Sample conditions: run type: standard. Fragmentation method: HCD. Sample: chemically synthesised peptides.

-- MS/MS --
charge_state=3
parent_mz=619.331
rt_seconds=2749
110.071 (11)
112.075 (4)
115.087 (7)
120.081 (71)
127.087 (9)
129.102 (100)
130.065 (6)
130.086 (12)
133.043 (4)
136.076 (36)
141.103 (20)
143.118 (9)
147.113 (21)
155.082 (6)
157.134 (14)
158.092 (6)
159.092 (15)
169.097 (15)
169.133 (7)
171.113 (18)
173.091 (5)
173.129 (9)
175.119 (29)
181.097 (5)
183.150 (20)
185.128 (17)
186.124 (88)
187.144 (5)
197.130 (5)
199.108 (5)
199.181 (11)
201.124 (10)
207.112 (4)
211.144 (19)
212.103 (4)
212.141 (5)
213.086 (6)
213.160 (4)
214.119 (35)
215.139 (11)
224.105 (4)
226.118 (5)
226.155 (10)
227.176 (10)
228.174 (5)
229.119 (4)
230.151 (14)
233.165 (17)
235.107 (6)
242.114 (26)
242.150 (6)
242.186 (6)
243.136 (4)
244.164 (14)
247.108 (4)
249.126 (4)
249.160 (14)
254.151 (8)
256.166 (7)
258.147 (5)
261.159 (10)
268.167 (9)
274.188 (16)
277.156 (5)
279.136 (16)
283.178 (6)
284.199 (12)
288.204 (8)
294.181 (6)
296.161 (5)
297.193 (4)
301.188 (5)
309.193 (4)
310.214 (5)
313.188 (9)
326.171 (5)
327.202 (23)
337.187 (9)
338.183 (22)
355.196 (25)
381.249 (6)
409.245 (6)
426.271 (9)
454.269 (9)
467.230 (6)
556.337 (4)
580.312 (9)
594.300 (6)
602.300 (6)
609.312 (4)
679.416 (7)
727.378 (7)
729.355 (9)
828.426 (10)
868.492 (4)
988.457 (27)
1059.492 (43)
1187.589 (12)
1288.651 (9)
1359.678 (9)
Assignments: 175.119: y1; 338.183: y2; 467.230: y3; 580.312: y4; 727.378: y5; 828.426: y6; 988.457: y7; 1059.492: y8; 1187.589: y9; 594.300: y9 2+; 1288.651: y10; 1359.678: y11; 214.119: b2; 313.188: b3; 158.092: y1-NH3; 296.161: b3-NH3; 186.124: a2; 256.166: int ALA; 283.178: int ATK-H2O; 284.199: int VAL; 301.188: int ATK; 120.081: imm F; 133.043: imm C(cam); 136.076: imm Y
Candidate: NVVALATKAC(cam)TFLEYR 98%
Modifications: carbamidomethylation on C10
Bond coverage: 13 of 15
Observed mass: 1854.971 Da
Residues whose order the peaks leave open: N1-V2, A4-L5